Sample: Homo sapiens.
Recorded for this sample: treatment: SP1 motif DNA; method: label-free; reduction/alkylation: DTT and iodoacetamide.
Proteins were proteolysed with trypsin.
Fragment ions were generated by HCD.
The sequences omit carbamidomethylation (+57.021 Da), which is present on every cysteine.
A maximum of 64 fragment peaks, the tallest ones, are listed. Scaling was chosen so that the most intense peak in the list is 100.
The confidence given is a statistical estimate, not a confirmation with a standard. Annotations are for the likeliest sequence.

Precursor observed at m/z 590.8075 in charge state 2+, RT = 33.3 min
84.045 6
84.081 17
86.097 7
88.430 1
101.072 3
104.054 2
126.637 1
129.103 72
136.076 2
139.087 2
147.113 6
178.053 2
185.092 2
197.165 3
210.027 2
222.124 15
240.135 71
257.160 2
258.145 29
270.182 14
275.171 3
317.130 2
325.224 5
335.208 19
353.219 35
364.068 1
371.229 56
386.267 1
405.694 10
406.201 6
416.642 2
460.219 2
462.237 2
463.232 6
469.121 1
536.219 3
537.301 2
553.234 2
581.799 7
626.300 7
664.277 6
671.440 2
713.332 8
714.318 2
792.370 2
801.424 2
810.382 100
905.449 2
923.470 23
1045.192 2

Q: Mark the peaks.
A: 147.113 -> y1 | 275.171 -> y2 | 463.232 -> y4 | 626.300 -> y5 | 713.332 -> y6 | 810.382 -> y7 | 405.694 -> y7^2+ | 923.470 -> y8 | 462.237 -> y8^2+ | 258.145 -> b2 | 371.229 -> b3 | 129.103 -> y1-H2O | 257.160 -> y2-H2O | 792.370 -> y7-H2O | 905.449 -> y8-H2O | 240.135 -> b2-H2O | 353.219 -> b3-H2O | 537.301 -> b5-H2O | 581.799 -> p-H2O^2+ | 185.092 -> internal PS | 317.130 -> internal GMQ | 536.219 -> internal PSYGM | 664.277 -> internal PSYGMQ | 84.045 -> E-H2O immonium | 84.081 -> K-NH3 immonium | 86.097 -> L/I immonium | 101.072 -> Q immonium | 104.054 -> M immonium | 136.076 -> Y immonium

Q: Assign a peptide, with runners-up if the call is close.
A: EKLPSYGMQK, probability 99%

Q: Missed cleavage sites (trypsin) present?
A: Missed sites: 1, after K2.